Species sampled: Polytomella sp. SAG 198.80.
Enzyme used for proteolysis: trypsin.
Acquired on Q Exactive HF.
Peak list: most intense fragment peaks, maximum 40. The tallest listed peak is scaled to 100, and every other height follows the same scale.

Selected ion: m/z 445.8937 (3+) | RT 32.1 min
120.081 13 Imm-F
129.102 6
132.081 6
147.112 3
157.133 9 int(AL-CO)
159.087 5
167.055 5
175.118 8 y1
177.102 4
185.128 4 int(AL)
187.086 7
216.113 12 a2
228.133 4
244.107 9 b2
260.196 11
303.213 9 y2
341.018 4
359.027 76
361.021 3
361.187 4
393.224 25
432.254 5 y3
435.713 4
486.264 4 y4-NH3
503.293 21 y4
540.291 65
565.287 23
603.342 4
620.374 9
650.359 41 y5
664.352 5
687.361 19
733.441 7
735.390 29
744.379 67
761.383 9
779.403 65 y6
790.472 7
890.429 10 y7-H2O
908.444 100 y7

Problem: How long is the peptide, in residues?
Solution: 11 residues in total.

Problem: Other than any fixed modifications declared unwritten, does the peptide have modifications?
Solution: No, there is none to report.

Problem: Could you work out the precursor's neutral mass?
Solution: The value is 1334.659 Da, the product of (m/z − 1.00728) and 3.

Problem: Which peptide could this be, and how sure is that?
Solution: GWALEEFAEKR
Confidence in the match: high
Competing matches: n/a

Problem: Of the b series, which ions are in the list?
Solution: b2.

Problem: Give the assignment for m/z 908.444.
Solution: m/z 908.444 is labelled y7, which refers to the last 7 residues (EEFAEKR), charge 1+.

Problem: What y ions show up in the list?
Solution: y1, y2, y3, y4, y5, y6 and y7.

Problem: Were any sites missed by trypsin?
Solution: It contains 1, located after K10.